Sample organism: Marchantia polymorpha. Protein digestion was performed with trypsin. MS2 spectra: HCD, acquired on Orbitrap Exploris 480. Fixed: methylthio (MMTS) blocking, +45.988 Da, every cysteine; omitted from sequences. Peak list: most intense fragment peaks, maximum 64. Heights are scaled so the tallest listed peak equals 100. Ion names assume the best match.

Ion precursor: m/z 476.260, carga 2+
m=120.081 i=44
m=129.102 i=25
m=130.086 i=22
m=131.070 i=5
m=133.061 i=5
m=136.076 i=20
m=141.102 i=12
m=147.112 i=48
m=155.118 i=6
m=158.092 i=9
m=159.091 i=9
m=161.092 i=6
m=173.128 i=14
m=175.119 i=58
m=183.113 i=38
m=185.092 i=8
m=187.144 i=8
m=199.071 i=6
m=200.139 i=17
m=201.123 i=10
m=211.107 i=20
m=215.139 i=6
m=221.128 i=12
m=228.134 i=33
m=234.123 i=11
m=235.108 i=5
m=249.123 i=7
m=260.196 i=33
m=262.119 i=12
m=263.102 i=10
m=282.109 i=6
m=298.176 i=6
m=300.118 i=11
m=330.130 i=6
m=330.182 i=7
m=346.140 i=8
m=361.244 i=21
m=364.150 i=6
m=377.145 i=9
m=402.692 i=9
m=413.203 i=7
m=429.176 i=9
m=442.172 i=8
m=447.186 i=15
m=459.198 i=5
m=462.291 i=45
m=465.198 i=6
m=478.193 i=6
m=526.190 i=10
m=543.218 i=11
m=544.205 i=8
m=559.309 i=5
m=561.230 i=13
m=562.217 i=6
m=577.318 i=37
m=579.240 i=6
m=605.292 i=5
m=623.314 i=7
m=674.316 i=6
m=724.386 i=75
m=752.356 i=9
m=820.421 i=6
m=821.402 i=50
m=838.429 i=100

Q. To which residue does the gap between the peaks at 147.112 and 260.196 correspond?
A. The step is 113.084; leucine or isoleucine (L/I) has residue mass 113.084 and matches it.

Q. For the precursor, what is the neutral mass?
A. Subtract 1.00728 from the m/z and multiply the result by 2: 950.505 Da.

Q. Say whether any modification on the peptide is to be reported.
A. Nope.

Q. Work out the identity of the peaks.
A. 147.112 is y1; 260.196 is y2; 361.244 is y3; 462.291 is y4; 577.318 is y5; 724.386 is y6; 838.429 is y7; 228.134 is b2; 129.102 is y1-H2O; 130.086 is y1-NH3; 559.309 is y5-H2O; 820.421 is y7-H2O; 821.402 is y7-NH3; 211.107 is b2-NH3; 674.316 is b6-H2O; 200.139 is a2; 187.144 is int TL-CO; 215.139 is int TL; 234.123 is int NF-CO; 235.108 is int FD-CO; 262.119 is int NF; 263.102 is int FD; 346.140 is int FDT-H2O; 364.150 is int FDT; 377.145 is int NFD; 465.198 is int FDTT; 478.193 is int NFDT; 120.081 is imm. F

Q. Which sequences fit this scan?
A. INFDTTLK
Match probability: 0.99
Other contenders: nothing close

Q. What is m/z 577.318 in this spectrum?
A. The peak at m/z 577.318 comes from y5, that is, the last 5 residues (DTTLK), charge 1+.